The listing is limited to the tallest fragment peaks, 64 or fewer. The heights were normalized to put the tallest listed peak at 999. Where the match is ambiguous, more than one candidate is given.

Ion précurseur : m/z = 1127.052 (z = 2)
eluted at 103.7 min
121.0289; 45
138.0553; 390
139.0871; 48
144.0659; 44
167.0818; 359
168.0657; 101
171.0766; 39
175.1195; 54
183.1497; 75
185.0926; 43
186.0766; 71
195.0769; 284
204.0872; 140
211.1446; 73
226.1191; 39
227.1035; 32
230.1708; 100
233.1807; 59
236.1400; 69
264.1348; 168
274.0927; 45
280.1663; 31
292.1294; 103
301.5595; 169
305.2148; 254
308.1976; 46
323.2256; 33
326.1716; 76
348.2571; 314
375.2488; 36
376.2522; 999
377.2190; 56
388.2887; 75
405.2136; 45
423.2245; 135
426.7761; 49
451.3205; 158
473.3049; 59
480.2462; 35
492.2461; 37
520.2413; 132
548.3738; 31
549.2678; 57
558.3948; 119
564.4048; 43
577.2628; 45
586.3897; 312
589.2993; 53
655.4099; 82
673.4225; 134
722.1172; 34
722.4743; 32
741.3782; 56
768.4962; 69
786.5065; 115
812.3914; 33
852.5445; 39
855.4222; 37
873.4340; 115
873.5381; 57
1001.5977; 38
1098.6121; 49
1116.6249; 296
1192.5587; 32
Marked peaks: 873.4340 is y9, 376.2522 is b1 +[TMTpro]-A, 473.3049 is b2 +P, 586.3897 is b3 +I, 673.4225 is b4 +S, 786.5065 is b5 +L, 873.5381 is b6 +S, 1001.5977 is b7 +Q, 1116.6249 is b8 +D, 855.4222 is y9-H2O, 655.4099 is b4-H2O, 768.4962 is b5-H2O, 1098.6121 is b8-H2O, 348.2571 is a1, 558.3948 is a3, 308.1976 is internal PPL, 305.2148 is tag ion
Likeliest peptide: [TMTpro]-APISLSQDPS[Phospho]PPLNGSTTS (prob. 95%)
Modified residues: a TMTpro tag on the N-terminus and phosphorylation on S10
Calculated mass: 2252.0898 Da
Cleavages seen: 9 of 18
Source protein: Microtubule-associated protein 1A (Map1a, Q9QYR6)
Position in protein: 2039-2057
Order taken from the database: P9-S10, P11-S19

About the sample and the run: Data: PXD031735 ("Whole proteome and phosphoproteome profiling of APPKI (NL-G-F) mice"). The sample derives from Mus musculus. Sample conditions: material: brain. Proteins were cut into peptides with trypsin. Data were collected with HCD fragmentation on Q Exactive HF.